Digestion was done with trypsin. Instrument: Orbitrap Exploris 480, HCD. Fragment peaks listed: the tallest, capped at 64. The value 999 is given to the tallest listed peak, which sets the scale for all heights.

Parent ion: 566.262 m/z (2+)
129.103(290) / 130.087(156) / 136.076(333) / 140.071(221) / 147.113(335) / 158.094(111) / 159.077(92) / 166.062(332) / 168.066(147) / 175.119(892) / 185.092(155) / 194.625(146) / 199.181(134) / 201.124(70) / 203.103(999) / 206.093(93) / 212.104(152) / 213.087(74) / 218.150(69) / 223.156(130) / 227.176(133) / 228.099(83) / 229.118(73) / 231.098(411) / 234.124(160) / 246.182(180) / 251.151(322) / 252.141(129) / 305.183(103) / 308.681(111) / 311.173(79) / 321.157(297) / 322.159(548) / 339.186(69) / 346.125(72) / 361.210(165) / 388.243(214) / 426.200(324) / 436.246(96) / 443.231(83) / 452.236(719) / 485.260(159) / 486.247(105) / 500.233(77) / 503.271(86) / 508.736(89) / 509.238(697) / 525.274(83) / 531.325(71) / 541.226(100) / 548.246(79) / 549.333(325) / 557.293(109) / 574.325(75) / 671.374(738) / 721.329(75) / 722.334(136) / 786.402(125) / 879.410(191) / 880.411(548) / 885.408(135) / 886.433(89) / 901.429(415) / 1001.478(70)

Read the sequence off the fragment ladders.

A neutral mass of 1130.509 Da follows from the precursor at m/z 566.262 with charge 2+.

In the y series, reading runs from the C-terminus and begins at water plus a proton (19.018):
y1 147.113: +128.095 = K
y2 246.182: +99.069 = V
y3 361.210: +115.028 = D
y5 574.325: +213.115 = perhaps G + R, or N + V (order unknown)
y6 671.374: +97.049 = P
y7 786.402: +115.028 = D
y8 901.429: +115.027 = D
What remains between the final y ion and the whole peptide (MH+)? 230.09 = perhaps E + T (order unknown)

Stepping through the b ions from the N-terminus, beginning from a proton (1.007):
b2 231.098: +230.091 = perhaps E + T, or M + V (order unknown)
b3 346.125: +115.027 = D

From these steps alone: <230.091>DDP<213.115>DVK.

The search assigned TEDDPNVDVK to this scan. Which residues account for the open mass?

TE weighs 230.090, for the gap of 230.091.
NV weighs 213.111, for the gap of 213.115.
The peptide's calculated mass is 1130.509 Da.

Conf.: confident
What each peak is: 147.113 y1, 246.182 y2, 361.210 y3, 574.325 y5, 671.374 y6, 786.402 y7, 901.429 y8, 231.098 b2, 346.125 b3, 129.103 y1-H2O, 130.087 y1-NH3, 557.293 y5-NH3, 213.087 b2-H2O, 203.103 a2, 311.173 int. PNV, 426.200 int. DPNV